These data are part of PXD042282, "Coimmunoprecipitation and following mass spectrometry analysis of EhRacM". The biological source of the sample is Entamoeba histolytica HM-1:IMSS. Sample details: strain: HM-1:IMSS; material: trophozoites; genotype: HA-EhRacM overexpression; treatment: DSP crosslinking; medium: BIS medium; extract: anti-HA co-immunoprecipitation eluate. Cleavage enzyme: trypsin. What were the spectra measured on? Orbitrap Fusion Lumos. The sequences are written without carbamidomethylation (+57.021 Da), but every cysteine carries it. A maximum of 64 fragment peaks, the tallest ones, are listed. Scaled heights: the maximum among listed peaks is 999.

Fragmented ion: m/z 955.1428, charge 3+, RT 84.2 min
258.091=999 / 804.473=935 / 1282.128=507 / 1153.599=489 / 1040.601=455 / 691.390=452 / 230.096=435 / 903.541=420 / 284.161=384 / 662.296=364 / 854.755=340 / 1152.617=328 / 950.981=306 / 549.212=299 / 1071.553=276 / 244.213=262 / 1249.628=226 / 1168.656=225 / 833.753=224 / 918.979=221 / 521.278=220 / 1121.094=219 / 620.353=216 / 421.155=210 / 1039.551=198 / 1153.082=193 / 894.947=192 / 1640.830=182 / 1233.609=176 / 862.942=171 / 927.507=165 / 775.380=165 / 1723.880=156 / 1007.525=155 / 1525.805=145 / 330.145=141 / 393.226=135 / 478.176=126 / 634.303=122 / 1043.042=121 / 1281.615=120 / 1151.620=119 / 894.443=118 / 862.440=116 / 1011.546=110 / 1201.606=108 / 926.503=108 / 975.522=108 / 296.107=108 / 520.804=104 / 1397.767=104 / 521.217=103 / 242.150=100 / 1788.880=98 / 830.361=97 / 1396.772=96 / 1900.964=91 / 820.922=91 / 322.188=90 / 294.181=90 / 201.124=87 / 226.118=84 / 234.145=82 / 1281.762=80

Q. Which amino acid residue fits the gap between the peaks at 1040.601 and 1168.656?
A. The peaks are 128.055 apart, matching glutamine (Q) with residue mass 128.059.

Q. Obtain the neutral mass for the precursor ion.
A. With 1.00728 as the proton mass, (m/z − 1.00728) × 3 = 2862.407 Da.

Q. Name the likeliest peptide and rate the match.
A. STIPCYGAILM(+15.99)DEDLQHVLAVQAFR [99%]

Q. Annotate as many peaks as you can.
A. 322.188 y2 +FR, 393.226 y3 +A, 521.278 y4 +Q, 620.353 y5 +V, 691.390 y6 +A, 804.473 y7 +L, 903.541 y8 +V, 1040.601 y9 +H, 520.804 y9^2+, 1168.656 y10 +Q, 1396.772 y12 +DL, 1525.805 y13 +E, 1640.830 y14 +D, 820.922 y14^2+, 894.443 y15^2+ +M(+15.99), 1900.964 y16 +L, 950.981 y16^2+, 1007.525 y17^2+ +I, 1043.042 y18^2+ +A, 1071.553 y19^2+ +G, 1153.082 y20^2+ +Y, 1281.615 y22^2+ +PC, 854.755 y22^3+, 1151.620 y10-NH3, 1723.880 y15-CH4SO, 862.440 y15-CH4SO^2+, 918.979 y16-CH4SO^2+, 975.522 y17-CH4SO^2+, 1039.551 y19-CH4SO^2+, 1121.094 y20-CH4SO^2+, 1249.628 y22-CH4SO^2+, 284.161 b3-H2O, 230.096 internal PC-CO, 242.150 internal LQ, 258.091 internal PC, 421.155 internal PCY, 478.176 internal PCYG, 549.212 internal PCYGA, 662.296 internal PCYGAI, 862.942 y15-CH4SO^2+ M+1, 894.947 y15^2+ M+1, 1397.767 y12 M+1